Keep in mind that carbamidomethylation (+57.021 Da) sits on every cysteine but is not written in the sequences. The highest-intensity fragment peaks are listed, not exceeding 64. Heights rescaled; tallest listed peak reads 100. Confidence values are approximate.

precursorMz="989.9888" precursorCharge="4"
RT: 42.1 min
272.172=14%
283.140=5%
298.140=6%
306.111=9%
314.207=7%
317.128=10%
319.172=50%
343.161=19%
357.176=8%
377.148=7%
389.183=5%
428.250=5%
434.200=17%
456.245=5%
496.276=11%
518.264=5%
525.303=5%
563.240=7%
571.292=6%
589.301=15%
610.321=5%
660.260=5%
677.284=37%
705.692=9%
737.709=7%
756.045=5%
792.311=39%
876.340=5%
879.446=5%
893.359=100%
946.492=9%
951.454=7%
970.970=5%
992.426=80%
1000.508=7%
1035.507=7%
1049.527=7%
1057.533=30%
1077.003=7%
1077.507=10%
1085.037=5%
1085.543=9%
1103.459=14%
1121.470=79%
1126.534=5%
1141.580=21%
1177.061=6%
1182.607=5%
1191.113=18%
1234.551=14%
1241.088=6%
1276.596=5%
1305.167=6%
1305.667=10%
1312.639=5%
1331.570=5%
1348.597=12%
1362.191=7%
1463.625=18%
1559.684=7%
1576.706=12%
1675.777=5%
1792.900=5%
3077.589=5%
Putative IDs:
1. LVTGM[+15.9949]APIDKDQTGKWIENPAVLDNLEVTDNEDGSR [99%]
Chemical formula: C168H270N46O62S
Calculated monoisotopic mass: 3955.9109 Da
Mass error: +3.8 ppm
Matched intensity: 82%
Bond coverage: 20 of 35
Precursor neutral mass: 3955.926 Da
Peak annotations: 893.36 (y8) | 992.43 (y9) | 1121.47 (y10) | 319.17 (y3) | 792.31 (y7) | 677.28 (y6) | 1057.53 (b19^2+) | 1141.58 (b21^2+) | 343.16 (internal LDN) | 1463.63 (y13) | 1191.11 (b22^2+) | 434.20 (y4) | 589.30 (b6) | 1103.46 (y10-18) | 1234.55 (y11) | 1348.60 (y12) | 1576.71 (y14) | 496.28 (internal PAVLD) | 1305.67 (b24^2+ M+1) | 306.11 (internal TGM[+15.9949]) | 357.18 (internal IEN) | 377.15 (internal TGM[+15.9949]A) | 1362.19 (b25^2+) | 737.71 (b20^3+) | 314.21 (b3) | 1000.51 (b18^2+) | 1559.68 (y14-17) | 563.24 (y5) | 571.29 (b6-18) | 1305.17 (b24^2+) | 518.26 (b5) | 1182.61 (b22-17^2+) | 1331.57 (y12-17) | 610.32 (internal PAVLDN) | 283.14 (internal NPA) | 456.25 (internal LDNL) | 876.34 (y8-17) | 525.30 (b6-64) | 879.45 (b16^2+) | 1675.78 (y15) | 660.26 (y6-17)

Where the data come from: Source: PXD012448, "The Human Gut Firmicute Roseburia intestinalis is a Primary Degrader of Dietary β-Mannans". The sample under study is from Roseburia intestinalis L1-82. Sample conditions: strain: L1-82; genome: PRJNA30005; medium: YCFA with 0.5% glucose; time: mid-exponential phase. Cleaved with trypsin. Instrument and fragmentation method: Q Exactive, HCD.